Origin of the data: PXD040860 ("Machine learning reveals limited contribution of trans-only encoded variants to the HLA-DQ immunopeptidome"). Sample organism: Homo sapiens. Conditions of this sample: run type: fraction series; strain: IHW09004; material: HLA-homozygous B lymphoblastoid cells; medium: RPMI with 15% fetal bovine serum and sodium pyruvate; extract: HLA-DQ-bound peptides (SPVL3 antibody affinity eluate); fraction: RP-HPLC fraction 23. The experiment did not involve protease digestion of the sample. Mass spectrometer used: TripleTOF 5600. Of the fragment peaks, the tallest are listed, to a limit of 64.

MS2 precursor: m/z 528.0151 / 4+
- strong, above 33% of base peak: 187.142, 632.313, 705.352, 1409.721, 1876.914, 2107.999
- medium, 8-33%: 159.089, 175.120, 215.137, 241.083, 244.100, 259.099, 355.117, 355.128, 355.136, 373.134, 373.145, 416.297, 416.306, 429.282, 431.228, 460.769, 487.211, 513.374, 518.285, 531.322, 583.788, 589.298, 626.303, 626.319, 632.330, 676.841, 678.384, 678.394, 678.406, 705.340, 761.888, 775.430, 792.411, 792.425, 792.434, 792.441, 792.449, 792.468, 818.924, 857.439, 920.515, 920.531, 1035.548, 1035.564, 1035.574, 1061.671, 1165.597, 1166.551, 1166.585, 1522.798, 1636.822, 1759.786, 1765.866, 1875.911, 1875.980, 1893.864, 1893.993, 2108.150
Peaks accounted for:
175.120,y1+ +R
416.297,y3+ +KI
531.322,y4+ +D
678.394,y5+ +F
792.434,y6+ +N
920.531,y7+ +K
460.769,y7++
1035.564,y8+ +D
518.285,y8++
1166.585,y9+ +M
583.788,y9++
676.841,y10++ +W
1409.721,y11+ +G
705.352,y11++
1522.798,y12+ +I
761.888,y12++
1636.822,y13+ +N
818.924,y13++
1765.866,y14+ +E
589.298,y14+++
632.313,y15+++ +E
215.137,b2+ +TI
775.430,y6-NH3+
1876.914,y15-H2O+
187.142,a2+
355.128,int. EEN-H2O
373.134,int. EEN
159.089,imm. W
Best candidate: TIEENIGWMDKNFDKIR, 0.99
Theoretical neutral mass: 2108.0361 Da
Mass error: -2.3 ppm
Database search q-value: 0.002
Source protein: Endoplasmic reticulum aminopeptidase 1 (ERAP1, Q9NZ08)
Position in protein: 914-930
Species: Homo sapiens
Precursor neutral mass: 2108.031 Da